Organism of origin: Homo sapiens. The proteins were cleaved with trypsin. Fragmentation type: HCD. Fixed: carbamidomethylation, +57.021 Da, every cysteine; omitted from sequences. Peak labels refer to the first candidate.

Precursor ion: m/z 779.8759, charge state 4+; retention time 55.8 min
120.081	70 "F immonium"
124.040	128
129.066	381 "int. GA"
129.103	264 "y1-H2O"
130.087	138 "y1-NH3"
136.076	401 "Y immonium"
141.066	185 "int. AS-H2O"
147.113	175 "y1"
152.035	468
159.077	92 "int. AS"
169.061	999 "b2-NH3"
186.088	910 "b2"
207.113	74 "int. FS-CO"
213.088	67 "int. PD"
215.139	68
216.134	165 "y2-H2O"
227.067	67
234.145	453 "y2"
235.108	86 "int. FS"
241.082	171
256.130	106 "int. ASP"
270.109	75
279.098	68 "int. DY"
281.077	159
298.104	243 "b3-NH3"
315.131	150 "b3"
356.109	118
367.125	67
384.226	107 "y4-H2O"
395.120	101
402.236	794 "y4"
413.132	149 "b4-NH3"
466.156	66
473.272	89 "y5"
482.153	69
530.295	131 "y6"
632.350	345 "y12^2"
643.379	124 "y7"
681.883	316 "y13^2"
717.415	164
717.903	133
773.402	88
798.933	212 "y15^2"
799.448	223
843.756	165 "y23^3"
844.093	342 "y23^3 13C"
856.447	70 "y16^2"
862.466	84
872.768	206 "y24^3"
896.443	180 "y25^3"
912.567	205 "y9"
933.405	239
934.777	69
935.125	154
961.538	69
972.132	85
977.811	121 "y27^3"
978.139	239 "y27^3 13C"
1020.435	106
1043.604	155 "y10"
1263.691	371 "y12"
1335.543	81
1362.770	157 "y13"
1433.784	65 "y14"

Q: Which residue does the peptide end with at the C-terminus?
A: Lysine [K].

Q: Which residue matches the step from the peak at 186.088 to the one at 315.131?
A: Between the peaks lies a gap of 129.043, matching glutamate (E), for which the residue mass is 129.043.

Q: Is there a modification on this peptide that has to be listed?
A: The answer is no.

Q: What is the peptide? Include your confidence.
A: GQEDASPDRFSNTDYAVGYMLRLGAPASK, probability 0.99

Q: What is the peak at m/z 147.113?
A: The ion y1 accounts for m/z 147.113: the last residue (K), charge 1+.

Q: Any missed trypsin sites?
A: Cleavage was missed after R9 and R22, for a total of 2.